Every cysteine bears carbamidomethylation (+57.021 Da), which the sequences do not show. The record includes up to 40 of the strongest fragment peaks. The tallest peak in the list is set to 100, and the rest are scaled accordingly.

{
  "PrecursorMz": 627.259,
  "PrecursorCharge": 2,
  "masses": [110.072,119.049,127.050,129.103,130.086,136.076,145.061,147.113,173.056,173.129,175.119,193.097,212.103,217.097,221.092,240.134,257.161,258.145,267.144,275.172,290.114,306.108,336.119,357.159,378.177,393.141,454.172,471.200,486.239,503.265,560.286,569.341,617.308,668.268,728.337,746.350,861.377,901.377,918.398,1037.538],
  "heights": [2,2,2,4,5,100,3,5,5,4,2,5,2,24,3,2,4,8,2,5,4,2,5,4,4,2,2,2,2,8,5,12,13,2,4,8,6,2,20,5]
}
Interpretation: DGYGDEGGPMQK
Match probability: 0.99
Could also be: none close
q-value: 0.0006
Precursor neutral mass: 1252.503 Da
Residues whose order the peaks leave open: D1-G2, P9-M10
Explained peaks:
y1-H2O: 129.103
y1-NH3: 130.086
imm. Y: 136.076
a2: 145.061
y1: 147.113
b2: 173.056
internal-GY-CO: 193.097
internal-GGP: 212.103
internal-GY: 221.092
y2-H2O: 257.161
y2-NH3: 258.145
y2: 275.172
b3: 336.119
internal-PMQ: 357.159
b4: 393.141
y4-NH3: 486.239
y4: 503.265
y5: 560.286
y6: 617.308
y7-H2O: 728.337
y7: 746.350
y8: 861.377
y9-NH3: 901.377
y9: 918.398

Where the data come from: The study covers Spodoptera frugiperda and Trichoplusia ni. Experimental condition: strain: Sf21; material: cells; extract: tryptic peptides, high pH reversed-phase prefractionated; method: MaxQuant Andromeda peak list, HCD FTMS. The proteins underwent trypsin digestion. Fragment m/z values are singly charged equivalents where a charge could be assigned, and as recorded otherwise.